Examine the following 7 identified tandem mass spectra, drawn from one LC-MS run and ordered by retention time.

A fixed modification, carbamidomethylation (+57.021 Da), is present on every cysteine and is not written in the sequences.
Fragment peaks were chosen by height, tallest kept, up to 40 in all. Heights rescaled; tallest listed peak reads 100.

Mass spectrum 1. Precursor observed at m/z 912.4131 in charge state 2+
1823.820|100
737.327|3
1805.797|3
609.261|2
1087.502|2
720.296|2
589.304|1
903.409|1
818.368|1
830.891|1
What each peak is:
589.304: y5
818.368: y7 +ND
1087.502: y10 +PTA
830.891: y15^2
609.261: b5
737.327: b6 +Q
720.296: b6-17
903.409: p-18^2
1823.820: p
Proposed peptide: YPYNAQPTANDEQNAK - fairly confident
Monoisotopic mass: 1822.8122 Da
Backbone bonds with an ion: 5 of 15
Taxon: Saccharomyces cerevisiae

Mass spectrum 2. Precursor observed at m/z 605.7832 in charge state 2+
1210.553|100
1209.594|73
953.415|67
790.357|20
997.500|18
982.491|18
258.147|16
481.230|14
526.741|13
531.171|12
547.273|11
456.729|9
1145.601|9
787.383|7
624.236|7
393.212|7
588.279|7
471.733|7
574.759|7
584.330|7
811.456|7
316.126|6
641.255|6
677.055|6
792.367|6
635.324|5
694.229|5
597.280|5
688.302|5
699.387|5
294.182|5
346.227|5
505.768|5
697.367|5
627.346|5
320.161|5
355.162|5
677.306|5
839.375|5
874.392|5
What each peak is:
547.273: y5
790.357: y7 +NE
953.415: y8 +Y
526.741: y9^2 +V
258.147: b3 +TGV
597.280: p-17^2
1210.553: p
320.161: GVY internal
Proposed peptide: TGVYNEGDDLK - fairly confident
Monoisotopic mass: 1209.5513 Da
Backbone bonds with an ion: 4 of 10
Taxon: Saccharomyces cerevisiae

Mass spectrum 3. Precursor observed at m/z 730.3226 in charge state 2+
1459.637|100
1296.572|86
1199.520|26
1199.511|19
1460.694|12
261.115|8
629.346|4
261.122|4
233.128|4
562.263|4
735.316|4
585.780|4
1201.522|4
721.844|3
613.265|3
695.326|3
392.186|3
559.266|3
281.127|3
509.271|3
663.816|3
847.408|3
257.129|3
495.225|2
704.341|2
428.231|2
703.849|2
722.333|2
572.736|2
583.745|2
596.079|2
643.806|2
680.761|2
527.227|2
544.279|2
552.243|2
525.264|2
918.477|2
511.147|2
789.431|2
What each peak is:
735.316: y7
1199.520: y11
1296.572: y12 +P
261.122: b2 +YP
562.263: b5 +PGF
233.128: a2
1459.637: p
Proposed peptide: YPPGFYTGADDEK - fairly confident
Monoisotopic mass: 1458.6303 Da
Backbone bonds with an ion: 4 of 12
Taxon: Saccharomyces cerevisiae

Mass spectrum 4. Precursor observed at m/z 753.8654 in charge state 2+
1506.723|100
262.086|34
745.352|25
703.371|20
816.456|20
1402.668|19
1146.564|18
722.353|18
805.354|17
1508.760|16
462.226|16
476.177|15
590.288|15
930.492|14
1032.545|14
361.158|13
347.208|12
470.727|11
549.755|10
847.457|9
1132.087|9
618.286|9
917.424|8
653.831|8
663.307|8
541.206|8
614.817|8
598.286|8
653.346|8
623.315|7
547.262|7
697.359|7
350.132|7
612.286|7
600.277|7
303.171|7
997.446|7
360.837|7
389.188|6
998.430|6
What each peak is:
347.208: y3 +ATR
462.226: y4 +D
590.288: y5 +Q
703.371: y6 +L
816.456: y7 +L
930.492: y8 +N
1146.564: y10 +DT
623.315: y11^2 +V
262.086: b2 +NM(ox)
361.158: b3 +V
476.177: b4 +D
917.424: b8
614.817: y11-17^2
745.352: p-17^2
Proposed peptide: NM(ox)VDTNLLQDATR - confident
Monoisotopic mass: 1505.7144 Da
Backbone bonds with an ion: 9 of 12
Taxon: Saccharomyces cerevisiae

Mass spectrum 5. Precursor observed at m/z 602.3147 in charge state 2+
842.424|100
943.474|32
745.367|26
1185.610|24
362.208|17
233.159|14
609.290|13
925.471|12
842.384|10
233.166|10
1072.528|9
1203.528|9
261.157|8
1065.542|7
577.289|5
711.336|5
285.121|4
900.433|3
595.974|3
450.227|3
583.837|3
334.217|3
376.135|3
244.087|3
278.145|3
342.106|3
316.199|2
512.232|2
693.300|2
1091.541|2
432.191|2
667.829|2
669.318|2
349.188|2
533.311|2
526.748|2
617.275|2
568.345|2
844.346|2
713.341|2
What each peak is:
745.367: y7
842.424: y8 +P
943.474: y9 +T
261.157: b2 +IF
362.208: b3 +T
925.471: y9-18
1072.528: y10-18
233.166: a2
334.217: a3
512.232: PLDAD internal
609.290: PPLDAD internal
Proposed peptide: IFTPPLDADSK - fairly confident
Monoisotopic mass: 1202.6183 Da
Backbone bonds with an ion: 3 of 10
Taxon: Saccharomyces cerevisiae

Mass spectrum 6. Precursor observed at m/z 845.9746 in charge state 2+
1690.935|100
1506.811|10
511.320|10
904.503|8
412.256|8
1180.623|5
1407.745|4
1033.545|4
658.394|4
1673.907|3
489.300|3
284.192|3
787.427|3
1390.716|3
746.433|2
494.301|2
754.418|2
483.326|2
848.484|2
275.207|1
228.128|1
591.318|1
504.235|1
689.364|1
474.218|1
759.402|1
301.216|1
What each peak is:
275.207: y2 +KK
489.300: y4 +DV
746.433: y7 +SGI
904.503: y9 +GT
1033.545: y10 +E
1180.623: y11 +F
1407.745: y13 +QV
1506.811: y14 +V
284.192: b3 +AIV
412.256: b4 +Q
511.320: b5 +V
658.394: b6 +F
787.427: b7 +E
1390.716: y13-17
494.301: b5-17
483.326: a5
1690.935: p
Proposed peptide: AIVQVFEGTSGIDVKK - confident
Monoisotopic mass: 1689.9301 Da
Backbone bonds with an ion: 9 of 15
Taxon: Saccharomyces cerevisiae

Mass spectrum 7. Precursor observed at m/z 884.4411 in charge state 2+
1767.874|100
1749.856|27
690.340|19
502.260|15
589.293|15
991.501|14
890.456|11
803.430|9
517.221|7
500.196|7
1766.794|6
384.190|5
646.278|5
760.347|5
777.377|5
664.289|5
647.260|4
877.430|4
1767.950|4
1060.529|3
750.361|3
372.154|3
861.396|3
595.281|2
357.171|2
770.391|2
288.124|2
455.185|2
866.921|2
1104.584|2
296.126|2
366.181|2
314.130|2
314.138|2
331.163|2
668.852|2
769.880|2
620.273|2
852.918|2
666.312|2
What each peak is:
502.260: y4
589.293: y5 +S
690.340: y6 +T
803.430: y7 +I
890.456: y8 +S
991.501: y9 +T
1104.584: y10 +L
769.880: y14^2
331.163: b3 +QTT
517.221: b5 +AD
664.289: b6 +F
777.377: b7 +L
314.138: b3-17
384.190: b4-18
500.196: b5-17
646.278: b6-18
647.260: b6-17
760.347: b7-17
861.396: b8-17
1060.529: b10-18
1767.874: p
Proposed peptide: QTTADFLTSITSPTER - confident
Monoisotopic mass: 1766.8687 Da
Backbone bonds with an ion: 10 of 15
Taxon: Saccharomyces cerevisiae

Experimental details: The sample was prepared from Saccharomyces cerevisiae. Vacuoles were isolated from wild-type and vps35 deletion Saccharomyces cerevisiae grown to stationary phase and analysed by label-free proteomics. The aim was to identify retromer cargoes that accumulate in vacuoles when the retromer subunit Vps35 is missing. Experimental condition: strain: BY4741; material: isolated vacuoles; genotype: wild type; time: stationary phase. The proteins had been digested by trypsin. MS used: timsTOF Pro.